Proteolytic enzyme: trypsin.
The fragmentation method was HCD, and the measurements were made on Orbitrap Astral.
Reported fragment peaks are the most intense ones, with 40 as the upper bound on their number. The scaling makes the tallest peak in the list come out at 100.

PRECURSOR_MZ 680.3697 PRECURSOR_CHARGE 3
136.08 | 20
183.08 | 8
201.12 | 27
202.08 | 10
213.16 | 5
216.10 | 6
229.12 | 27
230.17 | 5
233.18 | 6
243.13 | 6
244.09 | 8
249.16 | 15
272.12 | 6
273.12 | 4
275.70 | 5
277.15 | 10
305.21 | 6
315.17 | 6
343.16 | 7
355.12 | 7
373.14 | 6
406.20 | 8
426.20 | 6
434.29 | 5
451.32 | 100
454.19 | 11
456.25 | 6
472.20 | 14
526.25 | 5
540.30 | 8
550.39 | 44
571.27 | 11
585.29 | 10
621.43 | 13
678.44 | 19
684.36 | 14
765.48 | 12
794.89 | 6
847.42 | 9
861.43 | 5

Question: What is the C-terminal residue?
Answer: Lysine, i.e. K.

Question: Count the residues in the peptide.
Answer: 17 amino acid residues.

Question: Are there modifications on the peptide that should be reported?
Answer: Yes: a TMTpro tag on K17.

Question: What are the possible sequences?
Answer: VEAGDVIYIEANSGAVK(tmtpro)
Estimated probability: 0.99

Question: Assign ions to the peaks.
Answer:
136.08: imm Y
201.12: a2
202.08: internal NS
213.16: internal VI
216.10: internal SGA
229.12: b2
243.13: internal IE
244.09: internal AGD
249.16: internal IY-CO
272.12: internal GDV
273.12: internal ANS
275.70: y2++
277.15: internal IY
305.21: whole tag
315.17: internal SGAV
343.16: internal AGDV
373.14: internal EAGD
406.20: internal YIE
434.29: y1-NH3
451.32: y1
454.19: b5-H2O
472.20: b5
540.30: y8++
550.39: y2
571.27: b6
621.43: y3
678.44: y4
684.36: b7
765.48: y5
847.42: b8

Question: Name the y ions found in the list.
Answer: y1, y2, y3, y4, y5 and y8.